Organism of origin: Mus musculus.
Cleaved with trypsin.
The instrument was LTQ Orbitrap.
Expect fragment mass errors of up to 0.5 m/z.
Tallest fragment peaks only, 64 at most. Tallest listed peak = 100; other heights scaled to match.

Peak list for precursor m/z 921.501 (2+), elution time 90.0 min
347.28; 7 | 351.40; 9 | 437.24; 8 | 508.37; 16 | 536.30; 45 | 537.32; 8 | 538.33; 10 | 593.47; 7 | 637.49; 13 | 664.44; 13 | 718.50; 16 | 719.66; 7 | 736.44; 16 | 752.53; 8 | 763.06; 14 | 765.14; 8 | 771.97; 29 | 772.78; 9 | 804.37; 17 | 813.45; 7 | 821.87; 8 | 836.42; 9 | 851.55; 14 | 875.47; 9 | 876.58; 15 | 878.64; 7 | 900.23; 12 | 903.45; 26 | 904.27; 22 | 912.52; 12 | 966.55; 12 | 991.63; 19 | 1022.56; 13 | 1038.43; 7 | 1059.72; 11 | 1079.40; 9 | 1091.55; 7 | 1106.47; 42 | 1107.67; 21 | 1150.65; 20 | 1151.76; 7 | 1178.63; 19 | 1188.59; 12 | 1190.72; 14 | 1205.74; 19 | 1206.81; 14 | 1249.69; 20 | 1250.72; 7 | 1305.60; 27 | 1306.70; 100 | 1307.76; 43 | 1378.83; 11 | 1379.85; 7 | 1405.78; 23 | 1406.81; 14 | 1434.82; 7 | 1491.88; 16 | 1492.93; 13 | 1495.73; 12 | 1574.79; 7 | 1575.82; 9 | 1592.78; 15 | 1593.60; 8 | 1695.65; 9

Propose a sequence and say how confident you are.
GLEHVTVDDLVAEITPK[+6.0201]
Estimated probability: 0.99

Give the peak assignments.
351.40	y3
437.24	b4
508.37	a5
536.30	b5
537.32	b5 isotope
593.47	y5
637.49	b6
664.44	y6
718.50	b7-H2O
719.66	b7-H2O isotope
736.44	b7
763.06	y14-H2O++
771.97	y14++
836.42	y15++ or b16-H2O++
851.55	b8
876.58	y8
912.52	precursor-H2O++
966.55	b9
991.63	y9
1106.47	y10
1107.67	y10 isotope
1150.65	a11
1178.63	b11
1205.74	y11
1206.81	y11 isotope
1249.69	b12
1250.72	b12 isotope
1306.70	y12
1307.76	y12 isotope
1378.83	b13
1379.85	b13 isotope
1405.78	y13
1406.81	y13 isotope
1491.88	b14
1492.93	b14 isotope
1574.79	b15-H2O
1592.78	b15
1593.60	b15 isotope

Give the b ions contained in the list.
b4, b5, b6, b7, b8, b9, b11, b12, b13, b14 and b15.